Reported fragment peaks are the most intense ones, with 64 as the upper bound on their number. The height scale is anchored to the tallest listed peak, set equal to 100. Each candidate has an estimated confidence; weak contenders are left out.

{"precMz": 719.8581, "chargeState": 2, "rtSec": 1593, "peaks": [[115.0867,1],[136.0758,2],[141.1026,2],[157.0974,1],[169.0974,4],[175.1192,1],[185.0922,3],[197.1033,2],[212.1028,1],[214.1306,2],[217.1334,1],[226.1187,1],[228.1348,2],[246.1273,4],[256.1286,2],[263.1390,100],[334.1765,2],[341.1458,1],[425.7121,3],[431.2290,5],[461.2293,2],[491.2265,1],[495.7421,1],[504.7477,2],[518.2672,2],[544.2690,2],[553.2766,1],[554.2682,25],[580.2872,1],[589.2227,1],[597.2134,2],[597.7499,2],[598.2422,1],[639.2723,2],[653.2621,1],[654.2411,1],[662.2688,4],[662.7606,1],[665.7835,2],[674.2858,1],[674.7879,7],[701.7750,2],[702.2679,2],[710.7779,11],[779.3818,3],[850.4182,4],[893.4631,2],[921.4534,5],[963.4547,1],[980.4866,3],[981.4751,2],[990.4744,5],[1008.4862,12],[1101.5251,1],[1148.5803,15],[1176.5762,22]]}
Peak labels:
263.14 → y2 +PF
334.18 → y3 +A
431.23 → y4 +P
214.13 → b2 +GR
554.27 → b5 +PQD
779.38 → b8 +PGA
850.42 → b9 +A
425.71 → b9++
921.45 → b10 +A
461.23 → b10++
1008.49 → b11 +S
504.75 → b11++
553.28 → b12++ +P
1176.58 → b13 +A
197.10 → b2-NH3
990.47 → b11-H2O
495.74 → b11-H2O++
544.27 → b12-H2O++
893.46 → a10
980.49 → a11
1148.58 → a13
141.10 → int(PA-CO)
157.10 → int(SP-CO)
169.10 → int(PA)
185.09 → int(SP)
226.12 → int(PQ)
256.13 → int(ASP)
341.15 → int(PQD)
Candidate: GRPQDPGAAASPAPF (prob. 99%)
Molecular formula: C63H95N19O20
Error: +1.1 ppm
Bond coverage: 8 of 14
Measured neutral mass: 1437.702 Da
Order not shown by the fragments: G1-R2, P3-D5, P6-A8, P14-F15

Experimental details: Protease used: trypsin. Spectra were recorded on Q Exactive using HCD fragmentation.